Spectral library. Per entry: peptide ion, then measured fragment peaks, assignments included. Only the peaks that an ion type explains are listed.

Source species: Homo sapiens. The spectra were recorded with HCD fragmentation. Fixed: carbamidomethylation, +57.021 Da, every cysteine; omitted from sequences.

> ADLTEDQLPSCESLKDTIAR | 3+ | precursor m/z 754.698
175.1185	22	y1
187.0712	11	b2
187.1430	7	internal-LT-CO
197.1281	10	internal-LT-H2O
201.1228	10	internal-SL
203.1025	6	internal-TE-CO
214.1544	14	internal-QL-CO
215.1387	11	internal-LT
216.0974	6	internal-DQ-CO
229.1160	9	internal-DL
231.0965	12	internal-TE
242.1488	7	internal-QL
244.0925	41	internal-DQ
300.1537	9	b3
346.1243	6	internal-TED
355.1242	10	internal-EDQ-H2O
357.1766	6	internal-DQL
373.1342	11	internal-EDQ
383.1923	8	b4-H2O
401.2012	7	b4
460.2873	15	y4
575.3145	11	y5
596.8001	11	y10++
640.3188	13	y11++
679.8383	8	y12-H2O++
688.8440	100	y12++
703.4101	14	y6
745.3899	22	y13++
816.4926	7	y7
866.9289	7	y15++
903.5267	17	y8
1032.5693	12	y9
1192.6010	8	y10
1279.6304	13	y11
1376.6807	77	y12
Match confidence: 0.99